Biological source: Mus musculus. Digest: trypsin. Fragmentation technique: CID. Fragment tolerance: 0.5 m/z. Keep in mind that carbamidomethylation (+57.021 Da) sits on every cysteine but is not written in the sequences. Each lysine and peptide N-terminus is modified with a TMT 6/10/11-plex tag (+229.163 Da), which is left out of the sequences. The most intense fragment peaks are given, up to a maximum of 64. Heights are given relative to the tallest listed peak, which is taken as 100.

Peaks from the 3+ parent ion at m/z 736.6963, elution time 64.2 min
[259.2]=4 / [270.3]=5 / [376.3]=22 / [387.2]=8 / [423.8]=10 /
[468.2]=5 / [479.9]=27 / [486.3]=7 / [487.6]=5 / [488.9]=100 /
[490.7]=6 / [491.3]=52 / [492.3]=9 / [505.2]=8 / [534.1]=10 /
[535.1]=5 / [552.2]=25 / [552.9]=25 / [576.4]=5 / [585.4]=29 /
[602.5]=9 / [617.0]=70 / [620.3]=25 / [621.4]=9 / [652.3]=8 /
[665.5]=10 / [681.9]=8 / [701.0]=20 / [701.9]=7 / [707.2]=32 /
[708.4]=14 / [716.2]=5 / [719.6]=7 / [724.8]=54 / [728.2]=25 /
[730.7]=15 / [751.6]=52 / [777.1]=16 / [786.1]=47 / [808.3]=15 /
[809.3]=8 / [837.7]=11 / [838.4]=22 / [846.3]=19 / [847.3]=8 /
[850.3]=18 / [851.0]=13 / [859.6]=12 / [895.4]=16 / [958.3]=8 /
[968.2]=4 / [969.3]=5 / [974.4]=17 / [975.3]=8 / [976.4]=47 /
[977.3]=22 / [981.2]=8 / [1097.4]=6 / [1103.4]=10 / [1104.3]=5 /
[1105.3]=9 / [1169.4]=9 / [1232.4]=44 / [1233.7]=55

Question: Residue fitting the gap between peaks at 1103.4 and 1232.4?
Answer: For a gap of 129.0, the match is glutamate (E), with residue mass 129.0.

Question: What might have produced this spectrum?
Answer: MNEEIQEEPATSEDK - confident

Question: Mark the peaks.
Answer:
376.3,y1+
479.9,y7-H2O++
488.9,y7++
491.3,y2+
492.3,y2+ isotope
552.2,b7++
617.0,b8++
620.3,y3+
621.4,y3+ isotope
665.5,b9++
681.9,y10++
701.0,b10++
707.2,y4+
708.4,y4+ isotope
716.2,b4-NH3+
730.7,prec-H2O+++
751.6,b11++
786.1,b12-H2O++
808.3,y5+
809.3,y5+ isotope
846.3,b5+
847.3,b5+ isotope
850.3,b13-H2O++
859.6,b13++
974.4,b6+
975.3,b6+ isotope
976.4,y7+
977.3,y7+ isotope
1103.4,b7+
1104.3,b7+ isotope
1105.3,y8+
1232.4,b8+

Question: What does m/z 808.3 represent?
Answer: The peak at m/z 808.3 is the ion y5+, which here means the last 5 residues (TSEDK), charge 1+.